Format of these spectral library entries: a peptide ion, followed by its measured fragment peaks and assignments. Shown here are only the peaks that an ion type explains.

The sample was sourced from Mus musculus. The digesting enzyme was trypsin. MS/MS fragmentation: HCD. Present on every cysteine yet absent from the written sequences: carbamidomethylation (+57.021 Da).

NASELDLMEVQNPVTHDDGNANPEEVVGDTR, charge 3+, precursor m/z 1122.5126
mz: 1825.803, int: 68 (y(17))
mz: 1724.737, int: 81 (y(16))
mz: 1587.682, int: 97 (y(15))
mz: 1483.190, int: 135 (y(27)++ M+1)
mz: 1482.693, int: 68 (y(27)++)
mz: 1473.696, int: 71 (y(27)-H2O++)
mz: 1472.653, int: 95 (y(14))
mz: 1426.146, int: 145 (y(26)++)
mz: 1369.140, int: 202 (y(25)++ M+1)
mz: 1368.636, int: 103 (y(25)++)
mz: 1357.635, int: 166 (y(13))
mz: 1312.589, int: 434 (y(24)++ M+1)
mz: 1312.091, int: 202 (y(24)++)
mz: 1303.584, int: 72 (y(24)-NH3++)
mz: 1246.572, int: 227 (y(23)++)
mz: 1238.060, int: 83 (y(23)-NH3++)
mz: 1186.569, int: 130 (y(11))
mz: 1132.506, int: 102 (y(21)++)
mz: 1115.531, int: 296 (y(10))
mz: 1068.486, int: 179 (y(20)++)
mz: 1011.467, int: 360 (y(19)++)
mz: 1002.951, int: 85 (y(19)-NH3++)
mz: 1001.492, int: 938 (y(9))
mz: 913.402, int: 100 (y(17)++)
mz: 904.440, int: 94 (y(8))
mz: 874.399, int: 87 (b(8))
mz: 863.378, int: 95 (y(16)++ M+1)
mz: 862.880, int: 74 (y(16)++)
mz: 775.397, int: 189 (y(7))
mz: 743.358, int: 166 (b(7))
mz: 726.337, int: 158 (b(7)-NH3)
mz: 646.353, int: 217 (y(6))
mz: 630.274, int: 251 (b(6))
mz: 613.248, int: 96 (b(6)-NH3)
mz: 612.264, int: 109 (b(6)-H2O)
mz: 547.286, int: 283 (y(5))
mz: 515.246, int: 93 (b(5))
mz: 501.250, int: 80 (y(9)++)
mz: 498.220, int: 85 (b(5)-NH3)
mz: 448.216, int: 302 (y(4))
mz: 445.193, int: 151 (int(SELD))
mz: 402.162, int: 206 (b(4))
mz: 384.152, int: 265 (b(4)-H2O)
mz: 360.159, int: 67 (int(DLM))
mz: 330.166, int: 98 (int(SEL))
mz: 276.167, int: 999 (y(2))
mz: 273.119, int: 90 (b(3))
mz: 255.109, int: 205 (b(3)-H2O)
mz: 217.082, int: 135 (int(SE))
mz: 186.088, int: 482 (b(2))
mz: 158.093, int: 332 (a(2))
Confidence: secure

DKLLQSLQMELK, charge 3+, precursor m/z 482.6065
mz: 848.460, int: 486 (y(7))
mz: 650.346, int: 421 (b(11)++)
mz: 648.346, int: 692 (y(5))
mz: 631.312, int: 999 (y(5)-NH3)
mz: 630.334, int: 509 (y(5)-H2O)
mz: 520.285, int: 734 (y(4))
mz: 470.296, int: 485 (b(4))
mz: 389.153, int: 396 (int(QME))
mz: 371.229, int: 375 (y(3)-H2O)
mz: 339.201, int: 936 (b(3)-H2O)
mz: 260.197, int: 552 (y(2))
mz: 244.131, int: 340 (b(2))
mz: 147.113, int: 487 (y(1))
mz: 130.086, int: 303 (y(1)-NH3)
mz: 129.102, int: 814 (y(1)-H2O)
Confidence: secure